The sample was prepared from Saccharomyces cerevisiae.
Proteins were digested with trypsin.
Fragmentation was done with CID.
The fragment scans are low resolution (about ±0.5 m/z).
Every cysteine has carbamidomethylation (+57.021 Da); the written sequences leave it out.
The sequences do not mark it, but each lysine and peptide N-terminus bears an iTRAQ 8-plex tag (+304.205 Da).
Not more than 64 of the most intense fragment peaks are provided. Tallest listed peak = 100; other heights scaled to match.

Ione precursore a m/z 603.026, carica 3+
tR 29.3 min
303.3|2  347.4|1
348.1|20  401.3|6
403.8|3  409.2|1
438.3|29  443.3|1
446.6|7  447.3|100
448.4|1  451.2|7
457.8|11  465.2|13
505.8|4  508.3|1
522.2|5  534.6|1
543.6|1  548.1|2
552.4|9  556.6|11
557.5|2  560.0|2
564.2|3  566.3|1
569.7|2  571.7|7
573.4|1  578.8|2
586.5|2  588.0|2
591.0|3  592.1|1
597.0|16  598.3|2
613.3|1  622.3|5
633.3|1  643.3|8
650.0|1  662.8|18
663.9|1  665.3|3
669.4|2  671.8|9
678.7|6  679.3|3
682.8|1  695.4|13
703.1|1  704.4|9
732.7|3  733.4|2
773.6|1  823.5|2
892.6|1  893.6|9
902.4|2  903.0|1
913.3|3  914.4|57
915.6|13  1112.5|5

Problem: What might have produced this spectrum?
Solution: DVNAPLPTPFK (confidence 0.99)

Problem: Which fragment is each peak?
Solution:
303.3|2 [?]  347.4|1 [?]
348.1|20 [y3^2+]  401.3|6 [b5^2+]
403.8|3 [?]  409.2|1 [?]
438.3|29 [y5-H2O^2+]  443.3|1 [?]
446.6|7 [?]  447.3|100 [y5^2+]
448.4|1 [?]  451.2|7 [y1]
457.8|11 [b6^2+]  465.2|13 [?]
505.8|4 [?]  508.3|1 [?]
522.2|5 [?]  534.6|1 [?]
543.6|1 [?]  548.1|2 [?]
552.4|9 [y7^2+]  556.6|11 [b8^2+]
557.5|2 [?]  560.0|2 [?]
564.2|3 [?]  566.3|1 [?]
569.7|2 [?]  571.7|7 [?]
573.4|1 [?]  578.8|2 [y8-H2O^2+]
586.5|2 [?]  588.0|2 [?]
591.0|3 [?]  592.1|1 [?]
597.0|16 [?]  598.3|2 [?]
613.3|1 [?]  622.3|5 [?]
633.3|1 [?]  643.3|8 [?]
650.0|1 [?]  662.8|18 [?]
663.9|1 [?]  665.3|3 [?]
669.4|2 [?]  671.8|9 [?]
678.7|6 [?]  679.3|3 [?]
682.8|1 [?]  695.4|13 [y3]
703.1|1 [?]  704.4|9 [b4]
732.7|3 [?]  733.4|2 [?]
773.6|1 [?]  823.5|2 [?]
892.6|1 [?]  893.6|9 [y5]
902.4|2 [?]  903.0|1 [?]
913.3|3 [?]  914.4|57 [b6]
915.6|13 [b6 13C]  1112.5|5 [b8]

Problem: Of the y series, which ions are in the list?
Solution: y1, y3, y5 and y7.